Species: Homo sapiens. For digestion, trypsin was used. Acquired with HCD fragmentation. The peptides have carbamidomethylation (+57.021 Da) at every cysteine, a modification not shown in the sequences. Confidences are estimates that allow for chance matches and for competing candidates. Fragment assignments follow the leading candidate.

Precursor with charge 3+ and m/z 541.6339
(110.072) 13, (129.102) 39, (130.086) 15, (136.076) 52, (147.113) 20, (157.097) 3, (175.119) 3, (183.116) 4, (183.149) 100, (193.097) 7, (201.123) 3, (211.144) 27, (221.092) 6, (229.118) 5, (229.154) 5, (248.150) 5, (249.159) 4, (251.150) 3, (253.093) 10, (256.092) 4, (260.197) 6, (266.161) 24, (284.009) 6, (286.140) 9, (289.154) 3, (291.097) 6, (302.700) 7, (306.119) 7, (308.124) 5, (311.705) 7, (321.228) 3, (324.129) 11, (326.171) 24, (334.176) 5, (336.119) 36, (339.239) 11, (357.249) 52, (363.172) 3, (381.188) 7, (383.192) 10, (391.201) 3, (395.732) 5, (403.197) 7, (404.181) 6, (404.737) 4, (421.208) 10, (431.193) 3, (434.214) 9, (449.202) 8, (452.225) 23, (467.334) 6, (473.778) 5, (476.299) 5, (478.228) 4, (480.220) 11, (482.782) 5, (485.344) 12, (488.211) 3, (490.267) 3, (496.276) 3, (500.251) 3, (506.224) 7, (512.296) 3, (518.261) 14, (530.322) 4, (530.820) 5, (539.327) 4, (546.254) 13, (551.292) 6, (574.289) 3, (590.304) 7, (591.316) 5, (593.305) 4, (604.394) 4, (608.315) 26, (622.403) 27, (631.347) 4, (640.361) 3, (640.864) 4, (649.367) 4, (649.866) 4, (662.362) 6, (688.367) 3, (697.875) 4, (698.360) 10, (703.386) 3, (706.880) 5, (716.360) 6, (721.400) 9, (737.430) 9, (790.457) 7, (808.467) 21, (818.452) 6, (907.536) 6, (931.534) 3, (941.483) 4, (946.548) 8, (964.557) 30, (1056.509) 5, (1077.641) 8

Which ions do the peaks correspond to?
147.113 y1 +K; 260.197 y2 +L; 357.249 y3 +P; 485.344 y4 +K; 622.403 y5 +H; 311.705 y5^2; 737.430 y6 +D; 808.467 y7 +A; 404.737 y7^2; 907.536 y8 +V; 964.557 y9 +G; 482.782 y9^2; 1077.641 y10 +L; 539.327 y10^2; 649.367 y12^2 +GY; 706.880 y13^2 +D; 211.144 b2 +PL; 326.171 b3 +D; 383.192 b4 +G; 546.254 b5 +Y; 716.360 b7 +LG; 129.102 y1-H2O; 130.086 y1-NH3; 339.239 y3-H2O; 467.334 y4-H2O; 790.457 y7-H2O; 395.732 y7-H2O^2; 946.548 y9-H2O; 473.778 y9-H2O^2; 530.322 y10-H2O^2; 640.361 y12-H2O^2; 697.875 y13-H2O^2; 183.149 a2; 518.261 a5; 688.367 a7; 157.097 GV internal; 193.097 GY-CO internal; 201.123 LD-CO internal; 221.092 GY internal; 229.118 LD internal; 253.093 DH internal; 266.161 HK internal; 286.140 LDG internal; 324.129 ADH internal; 334.176 GYL internal; 336.119 DGY internal; 381.188 DHK internal; 449.202 LDGY internal; 452.225 ADHK internal; 476.299 HKPL internal; 110.072 imm(H); 136.076 imm(Y); 530.820 y10-H2O^2 M+1; 640.864 y12-H2O^2 M+1; 649.866 y12^2 M+1

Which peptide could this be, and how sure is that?
PLDGYLGVADHKPLK
Confidence: 0.99

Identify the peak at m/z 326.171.
That peak, m/z 326.171, is b3: the first 3 residues (PLD), charge 1+.

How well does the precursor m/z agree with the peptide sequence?
Calc. m/z 541.6349, error -1.8 ppm.

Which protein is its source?
Alpha-N-acetylgalactosaminide alpha-2,6-sialyltransferase 5 (ST6GALNAC5, Q9BVH7), residues 76 to 90.